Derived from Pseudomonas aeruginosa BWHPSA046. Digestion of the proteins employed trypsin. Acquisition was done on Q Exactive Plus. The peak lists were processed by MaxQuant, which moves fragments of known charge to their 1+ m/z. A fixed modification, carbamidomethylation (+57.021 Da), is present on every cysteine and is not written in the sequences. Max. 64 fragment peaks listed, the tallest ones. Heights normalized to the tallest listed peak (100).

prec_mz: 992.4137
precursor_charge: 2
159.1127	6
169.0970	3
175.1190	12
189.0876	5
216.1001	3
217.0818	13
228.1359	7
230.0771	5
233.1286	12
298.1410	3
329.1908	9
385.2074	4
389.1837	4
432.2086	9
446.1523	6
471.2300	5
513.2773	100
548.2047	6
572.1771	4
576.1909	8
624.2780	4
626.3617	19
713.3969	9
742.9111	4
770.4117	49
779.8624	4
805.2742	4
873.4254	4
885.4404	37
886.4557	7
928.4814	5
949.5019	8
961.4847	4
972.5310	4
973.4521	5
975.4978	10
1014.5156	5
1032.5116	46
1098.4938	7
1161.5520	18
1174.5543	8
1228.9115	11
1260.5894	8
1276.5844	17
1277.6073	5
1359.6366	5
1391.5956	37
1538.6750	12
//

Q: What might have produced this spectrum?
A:
  SEDNFDDEFDGSLPSGPR	0.99

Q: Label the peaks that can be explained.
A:
175.1190	y1
329.1908	y3
513.2773	y5
626.3617	y6
713.3969	y7
770.4117	y8
885.4404	y9
1032.5116	y10
1161.5520	y11
1276.5844	y12
1391.5956	y13
1538.6750	y14
217.0818	b2
446.1523	b4
576.1909	b5-NH3
189.0876	a2
230.0771	int. DN
385.2074	int. SLPS
886.4557	y9+i
1277.6073	y12+i